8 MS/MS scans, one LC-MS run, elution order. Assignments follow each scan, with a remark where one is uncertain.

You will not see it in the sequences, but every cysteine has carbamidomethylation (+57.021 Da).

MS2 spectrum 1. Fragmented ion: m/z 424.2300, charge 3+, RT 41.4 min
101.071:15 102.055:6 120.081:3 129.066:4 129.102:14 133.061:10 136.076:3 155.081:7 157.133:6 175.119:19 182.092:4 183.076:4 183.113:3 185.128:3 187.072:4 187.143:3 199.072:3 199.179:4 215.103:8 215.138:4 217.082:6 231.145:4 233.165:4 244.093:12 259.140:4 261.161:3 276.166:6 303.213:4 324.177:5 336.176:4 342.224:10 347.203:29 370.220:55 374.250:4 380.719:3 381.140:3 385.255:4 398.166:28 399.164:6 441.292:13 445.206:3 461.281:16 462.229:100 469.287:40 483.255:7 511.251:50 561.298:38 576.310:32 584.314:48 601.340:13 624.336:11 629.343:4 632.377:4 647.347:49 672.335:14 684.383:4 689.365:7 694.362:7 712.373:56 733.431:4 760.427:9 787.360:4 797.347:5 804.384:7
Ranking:
#1 QAS[-18.0106]EIIADSAKR [55%]
#2 QASE[-18.0106]IIADSAKR [35%]
Too few site-determining ions to place the modification firmly.
Measured neutral mass: 1269.668 Da
Fragment ions (first sequence): 175.12 = y1, 303.21 = y2, 374.25 = y3, 461.28 = y4, 231.15 = y4 2+, 576.31 = y5, 647.35 = y6, 324.18 = y6 2+, 760.43 = y7, 380.72 = y7 2+, 398.17 = b4, 511.25 = b5, 624.34 = b6, 182.09 = b2-H2O, 183.08 = b2-NH3, 381.14 = b4-NH3, 101.07 = a1, 483.26 = a5, 102.06 = imm. E

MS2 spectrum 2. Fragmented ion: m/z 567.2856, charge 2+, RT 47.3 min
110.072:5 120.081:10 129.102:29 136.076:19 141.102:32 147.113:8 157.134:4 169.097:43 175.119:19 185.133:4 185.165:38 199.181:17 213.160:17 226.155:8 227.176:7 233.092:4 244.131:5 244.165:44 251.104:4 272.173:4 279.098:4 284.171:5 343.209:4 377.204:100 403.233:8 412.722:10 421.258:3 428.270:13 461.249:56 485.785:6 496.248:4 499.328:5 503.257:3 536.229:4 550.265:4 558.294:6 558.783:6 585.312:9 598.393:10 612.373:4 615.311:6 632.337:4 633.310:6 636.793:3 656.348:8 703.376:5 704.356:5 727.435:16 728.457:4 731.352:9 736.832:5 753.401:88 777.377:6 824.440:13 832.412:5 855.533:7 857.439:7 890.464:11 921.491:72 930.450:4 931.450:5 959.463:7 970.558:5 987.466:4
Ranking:
#1 VGSIGSGNWTR [35%]
Measured neutral mass: 1132.557 Da
Fragment ions: 175.12 = y1, 633.31 = y5, 777.38 = y7, 890.46 = y8, 244.13 = b3, 558.29 = b7, 959.46 = b10, 615.31 = y5-H2O, 129.10 = a2, 558.78 = precursor-NH3 2+

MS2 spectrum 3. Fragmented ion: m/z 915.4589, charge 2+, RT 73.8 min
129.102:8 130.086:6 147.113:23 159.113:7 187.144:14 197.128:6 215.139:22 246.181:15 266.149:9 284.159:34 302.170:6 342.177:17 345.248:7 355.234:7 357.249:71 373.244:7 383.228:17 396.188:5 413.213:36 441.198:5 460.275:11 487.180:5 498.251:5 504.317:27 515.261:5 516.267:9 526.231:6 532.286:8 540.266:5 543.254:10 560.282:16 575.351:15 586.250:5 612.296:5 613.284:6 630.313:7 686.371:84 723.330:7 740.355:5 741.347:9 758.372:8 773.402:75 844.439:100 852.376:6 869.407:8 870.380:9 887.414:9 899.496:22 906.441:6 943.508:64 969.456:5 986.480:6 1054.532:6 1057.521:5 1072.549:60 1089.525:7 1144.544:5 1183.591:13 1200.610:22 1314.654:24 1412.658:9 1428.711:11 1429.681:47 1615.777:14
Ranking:
#1 ITSVN[+0.9840]NQEVASPEDVVK [99%]
Precursor mass error: -1.2 ppm
From protein: Probable periplasmic serine endoprotease DegP-like (degP1, Q1MJC5)
Measured neutral mass: 1828.903 Da
Fragment ions: 147.11 = y1, 246.18 = y2, 345.25 = y3, 460.28 = y4, 686.37 = y6, 773.40 = y7, 844.44 = y8, 943.51 = y9, 1072.55 = y10, 1200.61 = y11, 1314.65 = y12, 1429.68 = y13, 1615.78 = y15, 215.14 = b2, 302.17 = b3, 516.27 = b5, 630.31 = b6, 758.37 = b7, 887.41 = b8, 986.48 = b9, 1057.52 = b10, 1144.54 = b11, 129.10 = y1-H2O, 130.09 = y1-NH3, 1054.53 = y10-H2O, 1183.59 = y11-NH3, 1412.66 = y13-NH3, 197.13 = b2-H2O, 284.16 = b3-H2O, 383.23 = b4-H2O, 498.25 = b5-H2O, 612.30 = b6-H2O, 613.28 = b6-NH3, 740.36 = b7-H2O, 741.35 = b7-NH3, 869.41 = b8-H2O, 870.38 = b8-NH3, 969.46 = b9-NH3, 187.14 = a2, 441.20 = internal PEDV, 487.18 = internal N[+0.9840]NQE, 540.27 = internal PEDVV

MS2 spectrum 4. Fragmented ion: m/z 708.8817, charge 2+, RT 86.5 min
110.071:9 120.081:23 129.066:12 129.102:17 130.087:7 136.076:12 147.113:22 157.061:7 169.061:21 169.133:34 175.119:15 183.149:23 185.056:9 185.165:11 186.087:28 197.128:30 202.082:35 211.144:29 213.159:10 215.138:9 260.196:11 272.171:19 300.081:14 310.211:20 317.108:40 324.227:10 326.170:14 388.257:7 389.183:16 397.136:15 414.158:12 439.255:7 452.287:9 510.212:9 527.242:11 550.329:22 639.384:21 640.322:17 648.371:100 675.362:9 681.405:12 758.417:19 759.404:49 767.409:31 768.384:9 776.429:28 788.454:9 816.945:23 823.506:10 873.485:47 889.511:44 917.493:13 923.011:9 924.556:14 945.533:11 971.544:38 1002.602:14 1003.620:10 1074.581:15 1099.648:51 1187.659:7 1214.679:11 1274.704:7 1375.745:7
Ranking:
#1 SNDPLLQPYQLK as its M+1 isotope [99%]
Measured neutral mass: 1415.749 Da (M+1 peak)
Fragment ions: 147.11 = y1, 260.20 = y2, 388.26 = y3, 648.37 = y5, 776.43 = y6, 889.51 = y7, 1002.60 = y8, 1099.65 = y9, 550.33 = y9 2+, 1214.68 = y10, 202.08 = b2, 317.11 = b3, 414.16 = b4, 527.24 = b5, 640.32 = b6, 768.38 = b7, 129.10 = y1-H2O, 130.09 = y1-NH3, 759.40 = y6-NH3, 185.06 = b2-NH3, 300.08 = b3-NH3, 397.14 = b4-NH3, 510.21 = b5-NH3, 183.15 = internal PL-CO, 211.14 = internal PL, 324.23 = internal PLL, 326.17 = internal DPL, 389.18 = internal QPY, 439.26 = internal DPLL, 452.29 = internal PLLQ, 136.08 = imm. Y

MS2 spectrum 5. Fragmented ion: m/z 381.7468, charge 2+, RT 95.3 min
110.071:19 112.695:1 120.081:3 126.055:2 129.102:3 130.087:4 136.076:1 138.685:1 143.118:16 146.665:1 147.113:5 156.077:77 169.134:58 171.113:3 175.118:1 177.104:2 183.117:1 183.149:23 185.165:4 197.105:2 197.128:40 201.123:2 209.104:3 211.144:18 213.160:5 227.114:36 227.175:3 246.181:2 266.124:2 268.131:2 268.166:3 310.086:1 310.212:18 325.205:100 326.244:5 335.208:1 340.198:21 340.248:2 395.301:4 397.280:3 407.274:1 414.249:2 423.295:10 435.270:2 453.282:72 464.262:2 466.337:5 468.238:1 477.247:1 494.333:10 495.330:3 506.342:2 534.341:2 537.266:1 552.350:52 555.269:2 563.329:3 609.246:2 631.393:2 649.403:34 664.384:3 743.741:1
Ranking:
#1 LPVLLAH [99%]
Precursor mass error: -1.2 ppm
Measured neutral mass: 761.479 Da
Fragment ions: 156.08 = y1, 227.11 = y2, 340.20 = y3, 453.28 = y4, 552.35 = y5, 649.40 = y6, 325.21 = y6 2+, 211.14 = b2, 310.21 = b3, 423.30 = b4, 209.10 = y2-H2O, 435.27 = y4-H2O, 183.15 = a2, 395.30 = a4, 169.13 = internal PV-CO, 185.17 = internal VL-CO, 197.13 = internal PV, 213.16 = internal VL, 227.18 = internal LL, 326.24 = internal VLL, 397.28 = internal VLLA, 494.33 = internal PVLLA, 110.07 = imm. H

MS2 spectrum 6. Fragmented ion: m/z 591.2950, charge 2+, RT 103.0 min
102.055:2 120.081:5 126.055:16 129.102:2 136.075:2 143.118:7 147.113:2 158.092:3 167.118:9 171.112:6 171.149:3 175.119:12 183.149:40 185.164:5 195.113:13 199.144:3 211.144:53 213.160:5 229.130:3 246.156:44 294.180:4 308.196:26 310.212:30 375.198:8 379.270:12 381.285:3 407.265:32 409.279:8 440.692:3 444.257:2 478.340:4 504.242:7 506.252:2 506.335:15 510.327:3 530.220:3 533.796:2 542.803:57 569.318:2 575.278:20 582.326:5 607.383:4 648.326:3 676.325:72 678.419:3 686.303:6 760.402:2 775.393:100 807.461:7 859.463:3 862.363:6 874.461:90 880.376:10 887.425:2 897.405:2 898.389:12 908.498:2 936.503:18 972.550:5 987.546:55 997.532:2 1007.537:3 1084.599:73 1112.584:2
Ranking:
#1 GLIPDGVPDFK + an aluminium ion in place of three protons (+23.958 Da) (site open) [25%]
Measured neutral mass: 1180.575 Da
Fragment ions: 147.11 = y1, 294.18 = y2, 898.39 = y8, 171.11 = b2, 676.33 = b7, 129.10 = y1-H2O, 880.38 = y8-H2O, 440.69 = y8-H2O 2+, 143.12 = a2, 648.33 = a7, 120.08 = imm. F

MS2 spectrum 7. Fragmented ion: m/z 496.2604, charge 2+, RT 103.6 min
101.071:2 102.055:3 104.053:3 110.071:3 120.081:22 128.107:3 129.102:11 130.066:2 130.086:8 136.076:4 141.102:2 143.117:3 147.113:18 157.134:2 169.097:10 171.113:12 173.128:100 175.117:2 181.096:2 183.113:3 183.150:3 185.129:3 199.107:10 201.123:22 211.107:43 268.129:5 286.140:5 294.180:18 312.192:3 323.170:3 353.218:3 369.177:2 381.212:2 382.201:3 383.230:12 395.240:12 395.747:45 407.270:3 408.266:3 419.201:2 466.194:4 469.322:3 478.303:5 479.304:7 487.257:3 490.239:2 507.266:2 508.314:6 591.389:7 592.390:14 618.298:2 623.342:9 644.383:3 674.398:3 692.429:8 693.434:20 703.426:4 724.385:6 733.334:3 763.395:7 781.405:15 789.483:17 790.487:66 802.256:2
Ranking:
#1 LN[-17.0265]GTDLTFK [75%]
Measured neutral mass: 990.506 Da
Fragment ions: 147.11 = y1, 294.18 = y2, 508.31 = y4, 623.34 = y5, 724.39 = y6, 781.41 = y7, 211.11 = b2, 268.13 = b3, 369.18 = b4, 129.10 = y1-H2O, 130.09 = y1-NH3, 763.40 = y7-H2O, 382.20 = y7-H2O 2+, 466.19 = b5-H2O, 183.11 = a2, 487.26 = precursor-H2O 2+, 120.08 = imm. F

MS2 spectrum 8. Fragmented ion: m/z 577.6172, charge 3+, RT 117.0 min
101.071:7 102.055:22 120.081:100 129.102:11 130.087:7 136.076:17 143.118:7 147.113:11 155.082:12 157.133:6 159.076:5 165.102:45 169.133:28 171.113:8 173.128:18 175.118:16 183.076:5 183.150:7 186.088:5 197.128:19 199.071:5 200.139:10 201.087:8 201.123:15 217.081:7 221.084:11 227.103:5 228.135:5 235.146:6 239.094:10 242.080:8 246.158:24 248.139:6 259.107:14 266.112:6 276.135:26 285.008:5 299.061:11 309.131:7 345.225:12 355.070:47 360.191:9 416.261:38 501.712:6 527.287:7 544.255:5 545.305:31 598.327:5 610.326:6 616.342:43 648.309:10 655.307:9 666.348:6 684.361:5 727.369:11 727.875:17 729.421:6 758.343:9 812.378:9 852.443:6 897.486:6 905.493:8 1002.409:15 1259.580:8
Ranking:
#1 FQPVYVEDIAEAVAR + an aluminium ion in place of three protons (+23.958 Da) (site open) [90%]
Measured neutral mass: 1729.830 Da
Fragment ions: 175.12 = y1, 246.16 = y2, 345.23 = y3, 416.26 = y4, 545.31 = y5, 616.34 = y6, 729.42 = y7, 1259.58 = y11, 276.14 = b2, 1002.41 = b8, 527.29 = y5-H2O, 598.33 = y6-H2O, 259.11 = b2-NH3, 248.14 = a2, 143.12 = internal AV-CO, 169.13 = internal PV-CO, 171.11 = internal AV, 183.08 = internal AE-H2O, 197.13 = internal PV, 201.09 = internal AE, 360.19 = internal PVY, 101.07 = imm. Q, 102.06 = imm. E, 120.08 = imm. F, 136.08 = imm. Y

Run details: A ground-truth metaproteomics dataset built to benchmark statistical methods for differential protein abundance. Six microbes were grown in biological quadruplicate under one or two conditions (temperature, light, medium, or closely related strains) and their peptides were mixed at defined ratios into three background matrices (mouse feces, sterile corn root, gnotobiotic mouse feces), giving 13 mixes of different complexity in quadruplicate; pure cultures were also measured. Proteolysis was carried out with trypsin. Tandem mass spectra were obtained on Orbitrap Exploris 480 by means of HCD fragmentation.